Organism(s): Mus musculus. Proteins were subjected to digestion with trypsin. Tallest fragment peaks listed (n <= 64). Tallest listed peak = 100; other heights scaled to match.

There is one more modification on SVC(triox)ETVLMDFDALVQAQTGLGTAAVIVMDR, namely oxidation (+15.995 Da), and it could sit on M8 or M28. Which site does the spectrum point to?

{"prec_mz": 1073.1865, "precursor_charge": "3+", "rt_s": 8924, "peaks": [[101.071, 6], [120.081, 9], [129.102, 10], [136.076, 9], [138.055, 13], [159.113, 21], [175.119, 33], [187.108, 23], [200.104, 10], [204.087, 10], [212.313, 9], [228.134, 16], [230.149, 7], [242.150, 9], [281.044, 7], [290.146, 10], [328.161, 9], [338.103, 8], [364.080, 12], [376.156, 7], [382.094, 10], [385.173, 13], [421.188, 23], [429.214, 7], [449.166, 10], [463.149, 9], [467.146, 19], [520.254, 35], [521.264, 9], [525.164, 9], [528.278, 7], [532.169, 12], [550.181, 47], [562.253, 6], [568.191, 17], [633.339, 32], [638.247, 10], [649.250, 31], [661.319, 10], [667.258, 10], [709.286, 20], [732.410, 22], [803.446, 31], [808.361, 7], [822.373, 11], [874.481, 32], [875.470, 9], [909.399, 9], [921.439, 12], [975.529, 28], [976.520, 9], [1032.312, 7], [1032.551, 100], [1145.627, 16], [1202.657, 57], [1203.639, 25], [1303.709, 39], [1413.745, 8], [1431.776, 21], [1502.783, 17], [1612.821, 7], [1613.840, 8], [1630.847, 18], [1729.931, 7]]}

The modification is on M8: SVC(triox)ETVLM(ox)DFDALVQAQTGLGTAAVIVMDR. When tested against y10 at 1032.551, y12 at 1202.657 and y13 at 1303.709, the placement at M8 holds and the placement at M28 does not.

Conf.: very likely, 90%
Interpreted peaks: 101.07 Imm-Q, 120.08 Imm-F, 159.11 a2, 175.12 y1, 187.11 b2, 200.10 internal QA, 228.13 internal VQ, 242.15 internal AAV, 281.04 internal C(triox)E, 290.15 y2, 328.16 internal QAQ, 338.10 b3, 364.08 internal C(triox)ET-H2O, 376.16 internal LM(ox)D, 382.09 internal C(triox)ET, 421.19 y3, 449.17 internal DFDA, 467.15 b4, 520.25 y4, 525.16 internal M(ox)DFD, 550.18 b5-H2O, 568.19 b5, 633.34 y5, 649.25 b6-H2O, 667.26 b6, 732.41 y6, 803.45 y7, 874.48 y8, 975.53 y9, 1032.55 y10, 1145.63 y11, 1202.66 y12, 1303.71 y13, 1413.75 y14-H2O, 1431.78 y14, 1502.78 y15, 1612.82 y16-H2O, 1613.84 y16-NH3, 1630.85 y16, 1729.93 y17